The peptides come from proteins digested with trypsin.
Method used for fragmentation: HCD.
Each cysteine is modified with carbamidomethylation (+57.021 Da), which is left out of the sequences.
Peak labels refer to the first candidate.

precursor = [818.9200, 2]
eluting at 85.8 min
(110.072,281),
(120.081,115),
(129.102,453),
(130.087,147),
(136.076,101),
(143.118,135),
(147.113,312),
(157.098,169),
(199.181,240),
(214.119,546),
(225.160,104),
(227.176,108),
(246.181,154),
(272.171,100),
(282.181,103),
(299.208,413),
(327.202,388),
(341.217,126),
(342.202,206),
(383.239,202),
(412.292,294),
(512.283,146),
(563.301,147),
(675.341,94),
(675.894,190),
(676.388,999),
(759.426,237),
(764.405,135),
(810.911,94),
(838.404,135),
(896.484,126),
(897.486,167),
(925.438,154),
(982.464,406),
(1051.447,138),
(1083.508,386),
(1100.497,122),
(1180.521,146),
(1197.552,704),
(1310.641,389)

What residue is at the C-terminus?
Lysine (K)

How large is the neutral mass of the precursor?
1635.825 Da, the result of (m/z minus 1.00728) times 2.

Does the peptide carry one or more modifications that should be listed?
No modifications to list.

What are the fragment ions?
1197.552 = y10; 214.119 = b3; 129.102 = a2; 299.208 = a4; 982.464 = y8; 1310.641 = y11; 327.202 = b4; 1083.508 = y9; 147.113 = y1; 110.072 = immonium H; 199.181 = internal LL-CO; 383.239 = y3; 157.098 = b2; 246.181 = y2; 925.438 = y7; 130.087 = y1-NH3; 1180.521 = y10-NH3; 512.283 = y4; 838.404 = y6; 341.217 = internal LLN; 227.176 = internal LL; 136.076 = immonium Y; 675.341 = y5

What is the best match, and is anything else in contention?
{"GVGLLNTGSYYEHVK": "99%"}

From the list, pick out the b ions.
b2, b3 and b4.

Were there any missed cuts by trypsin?
None.

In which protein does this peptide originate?
Cyclic GMP-AMP synthase (CGAS, Q8N884), residues 205 to 219.